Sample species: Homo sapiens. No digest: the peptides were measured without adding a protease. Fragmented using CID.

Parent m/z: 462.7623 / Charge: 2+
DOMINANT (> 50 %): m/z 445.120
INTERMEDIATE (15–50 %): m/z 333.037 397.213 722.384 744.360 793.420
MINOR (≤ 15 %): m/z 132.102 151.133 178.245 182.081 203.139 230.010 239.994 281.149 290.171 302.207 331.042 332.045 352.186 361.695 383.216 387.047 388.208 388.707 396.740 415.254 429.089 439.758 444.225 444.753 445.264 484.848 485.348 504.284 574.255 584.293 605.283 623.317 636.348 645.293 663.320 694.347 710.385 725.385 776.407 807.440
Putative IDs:
1. VHLDSAVAL (confidence 0.90)
Modified residues: none
Formula: C41H69N11O13
Source protein: CLK4-associating serine/arginine rich protein (CLASRP, Q8N2M8)
Species: Homo sapiens
Residues the ladder does not order: V1-A6
Fragment ions: 132.102: y1, 203.139: y2, 302.207: y3, 623.317: b6, 722.384: b7, 361.695: b7 2+, 793.420: b8, 397.213: b8 2+, 807.440: y8-H2O, 388.208: b8-H2O 2+